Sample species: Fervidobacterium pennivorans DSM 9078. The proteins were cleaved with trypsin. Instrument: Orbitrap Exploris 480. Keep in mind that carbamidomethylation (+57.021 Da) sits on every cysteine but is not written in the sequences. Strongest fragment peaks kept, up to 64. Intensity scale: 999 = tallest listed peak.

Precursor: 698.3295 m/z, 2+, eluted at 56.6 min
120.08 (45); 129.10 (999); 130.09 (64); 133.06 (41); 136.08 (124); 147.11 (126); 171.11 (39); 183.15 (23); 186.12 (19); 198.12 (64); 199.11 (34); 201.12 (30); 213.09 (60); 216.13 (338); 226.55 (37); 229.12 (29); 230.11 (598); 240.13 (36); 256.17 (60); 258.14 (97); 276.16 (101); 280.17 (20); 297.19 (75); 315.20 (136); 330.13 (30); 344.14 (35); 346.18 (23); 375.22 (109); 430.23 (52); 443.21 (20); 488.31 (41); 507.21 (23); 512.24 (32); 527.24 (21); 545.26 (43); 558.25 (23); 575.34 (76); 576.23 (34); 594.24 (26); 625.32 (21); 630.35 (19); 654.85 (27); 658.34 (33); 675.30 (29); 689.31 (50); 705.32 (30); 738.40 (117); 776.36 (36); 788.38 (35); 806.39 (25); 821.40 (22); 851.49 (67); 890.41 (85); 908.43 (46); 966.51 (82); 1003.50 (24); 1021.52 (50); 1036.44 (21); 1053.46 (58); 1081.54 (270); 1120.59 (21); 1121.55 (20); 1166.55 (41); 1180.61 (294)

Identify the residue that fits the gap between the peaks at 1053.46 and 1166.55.
Measured gap 113.09 versus residue mass 113.08: a match to leucine or isoleucine (L/I).

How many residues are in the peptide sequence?
Its length is 13 residues.

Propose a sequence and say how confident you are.
GGGKEEFANYIPN
Confidence in the match: secure

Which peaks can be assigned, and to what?
133.06: y1+ | 230.11: y2+ | 558.25: b6+ | 705.32: b7+ | 776.36: b8+ | 890.41: b9+ | 1053.46: b10+ | 527.24: b10++ | 1166.55: b11+ | 213.09: y2-NH3+ | 1036.44: b10-NH3+ | 120.08: Imm-F | 136.08: Imm-Y

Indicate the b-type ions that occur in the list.
b6, b7, b8, b9, b10 and b11.

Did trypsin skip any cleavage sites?
It contains 1, located after K4.

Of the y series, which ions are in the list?
y1 and y2.

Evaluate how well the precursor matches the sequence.
From the calculated m/z, 698.3306, an error of -1.6 ppm follows.